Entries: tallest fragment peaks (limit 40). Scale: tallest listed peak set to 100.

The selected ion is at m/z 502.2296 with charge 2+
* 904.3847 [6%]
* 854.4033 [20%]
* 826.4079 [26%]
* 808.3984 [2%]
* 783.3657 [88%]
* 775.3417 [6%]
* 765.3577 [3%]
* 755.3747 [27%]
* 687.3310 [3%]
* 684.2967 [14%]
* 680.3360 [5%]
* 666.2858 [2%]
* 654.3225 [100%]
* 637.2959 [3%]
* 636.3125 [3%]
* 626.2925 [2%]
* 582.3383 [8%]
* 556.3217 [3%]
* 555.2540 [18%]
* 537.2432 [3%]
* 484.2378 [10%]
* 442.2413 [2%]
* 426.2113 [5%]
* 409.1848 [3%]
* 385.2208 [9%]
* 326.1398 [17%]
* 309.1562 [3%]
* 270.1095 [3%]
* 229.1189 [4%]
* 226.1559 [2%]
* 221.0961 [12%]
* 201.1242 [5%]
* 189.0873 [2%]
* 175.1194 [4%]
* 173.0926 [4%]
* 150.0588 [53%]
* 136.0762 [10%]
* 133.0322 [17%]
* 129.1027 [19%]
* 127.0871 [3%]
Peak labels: 150.06: y1 +M | 221.10: y2 +A | 775.34: y7 | 904.38: y8 +E | 229.12: b2 +VE | 385.22: b3 +R | 442.24: b4 +G | 654.32: b6 +PD | 783.37: b7 +E | 854.40: b8 +A | 636.31: b6-H2O | 637.30: b6-NH3 | 765.36: b7-H2O | 201.12: a2 | 755.37: a7 | 826.41: a8 | 270.11: internal GPD | 426.21: internal RGPD
Plausible peptides:
1) VERGPDEAM (confidence 0.99)
Modifications: none; Formula: C40H66N12O16S; Monoisotopic mass: 1002.4440 Da; Error: +0.6 ppm; Matched intensity: 71%; From protein: EH domain-containing protein 2 (EHD2, Q9NZN4); Stretches of unproven order: P5-D6

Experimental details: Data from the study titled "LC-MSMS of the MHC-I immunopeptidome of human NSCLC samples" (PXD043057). The biological material was derived from Homo sapiens. Conditions of this sample: material: lung tumor tissue; clinical group: non-small cell lung carcinoma; extract: MHC class I immunoprecipitation (W6/32), eluted peptides. The workflow contained no protease digestion step. Which instrument? orbitrap.